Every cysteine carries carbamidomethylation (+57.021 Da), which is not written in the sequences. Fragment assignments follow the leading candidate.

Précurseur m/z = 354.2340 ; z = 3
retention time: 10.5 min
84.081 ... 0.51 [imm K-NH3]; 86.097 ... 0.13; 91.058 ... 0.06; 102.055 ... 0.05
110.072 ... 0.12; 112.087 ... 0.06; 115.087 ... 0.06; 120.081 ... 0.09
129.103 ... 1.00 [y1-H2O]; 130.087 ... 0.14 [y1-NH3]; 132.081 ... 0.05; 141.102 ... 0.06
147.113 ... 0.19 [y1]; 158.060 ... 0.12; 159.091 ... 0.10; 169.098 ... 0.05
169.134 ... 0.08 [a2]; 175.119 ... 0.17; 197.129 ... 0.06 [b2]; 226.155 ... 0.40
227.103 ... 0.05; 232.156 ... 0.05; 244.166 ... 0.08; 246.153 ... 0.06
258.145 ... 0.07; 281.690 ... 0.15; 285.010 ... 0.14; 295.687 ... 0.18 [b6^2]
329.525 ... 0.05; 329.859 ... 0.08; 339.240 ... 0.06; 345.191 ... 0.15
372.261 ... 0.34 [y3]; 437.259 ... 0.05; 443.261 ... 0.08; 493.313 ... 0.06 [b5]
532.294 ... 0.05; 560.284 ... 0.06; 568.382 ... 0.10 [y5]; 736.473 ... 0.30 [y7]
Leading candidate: VPKPAPVPKK
Conf.: 99%
Modifications: none; Elemental formula: C51H89N13O11; Calculated monoisotopic mass: 1059.6805 Da; Error: -0.3 ppm; Bond coverage: 6 of 9; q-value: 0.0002; Species: Mus musculus; Order not shown by the fragments: V1-P2, P4-A5, P8-K9

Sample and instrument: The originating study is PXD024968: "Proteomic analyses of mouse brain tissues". Biological source: Mus musculus. The study examines brain proteome changes in a creatine transporter (Slc6a8) knockout mouse model of creatine transporter deficiency and the effect of intranasal dodecyl creatine ester treatment. Label-free proteomics was done on cortex, hippocampus, cerebellum, brain stem and muscle from wild-type, vehicle-treated knockout and treated knockout mice (8 per group). This run set holds vehicle-treated knockout and wild-type mice. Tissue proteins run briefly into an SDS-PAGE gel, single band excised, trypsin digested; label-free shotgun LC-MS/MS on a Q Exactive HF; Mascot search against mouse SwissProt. Cleaved with trypsin. The measurements used Q Exactive HF as the mass spectrometer and HCD for fragmentation.